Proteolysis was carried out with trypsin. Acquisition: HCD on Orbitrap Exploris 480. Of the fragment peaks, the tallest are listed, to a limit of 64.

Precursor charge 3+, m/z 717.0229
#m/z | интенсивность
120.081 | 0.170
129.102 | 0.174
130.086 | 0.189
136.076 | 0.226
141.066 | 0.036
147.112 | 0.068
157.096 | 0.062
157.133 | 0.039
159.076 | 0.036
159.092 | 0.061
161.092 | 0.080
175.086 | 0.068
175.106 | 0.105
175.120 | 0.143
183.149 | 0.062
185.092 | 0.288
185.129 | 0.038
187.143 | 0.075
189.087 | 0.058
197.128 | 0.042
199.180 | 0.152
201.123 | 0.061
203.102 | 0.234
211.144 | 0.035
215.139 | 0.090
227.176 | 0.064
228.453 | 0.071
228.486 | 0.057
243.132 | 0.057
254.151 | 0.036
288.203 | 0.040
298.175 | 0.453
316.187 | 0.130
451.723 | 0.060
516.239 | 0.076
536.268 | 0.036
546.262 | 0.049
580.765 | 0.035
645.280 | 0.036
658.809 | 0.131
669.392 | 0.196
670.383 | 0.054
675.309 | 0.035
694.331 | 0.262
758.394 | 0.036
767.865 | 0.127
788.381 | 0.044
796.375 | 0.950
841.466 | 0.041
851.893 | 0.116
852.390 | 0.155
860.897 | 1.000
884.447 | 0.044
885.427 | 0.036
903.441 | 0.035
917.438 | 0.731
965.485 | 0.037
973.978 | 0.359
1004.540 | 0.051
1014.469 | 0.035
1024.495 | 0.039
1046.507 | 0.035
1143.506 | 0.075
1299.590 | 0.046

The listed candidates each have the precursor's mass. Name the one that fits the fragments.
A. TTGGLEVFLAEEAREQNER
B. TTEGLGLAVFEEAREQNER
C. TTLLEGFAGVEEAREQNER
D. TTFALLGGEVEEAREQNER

Option C. Matched b and y ions per candidate: 9 for A, 9 for B, 15 for C and 9 for D.

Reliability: firm
Assignments:
175.120: y1
546.262: y4
675.309: y5
451.723: y7 2+
580.765: y9 2+
658.809: y11 2+
694.331: y12 2+
767.865: y13 2+
796.375: y14 2+
860.897: y15 2+
917.438: y16 2+
973.978: y17 2+
1024.495: y18 2+
203.102: b2
316.187: b3
1143.506: y9-NH3
1299.590: y11-NH3
851.893: y15-H2O 2+
852.390: y15-NH3 2+
185.092: b2-H2O
298.175: b3-H2O
175.106: a2
129.102: internal GV-CO
157.096: internal GV
187.143: internal TL-CO
197.128: internal TL-H2O
199.180: internal LL-CO
215.139: internal TL
227.176: internal LL
243.132: internal LE
120.081: F immonium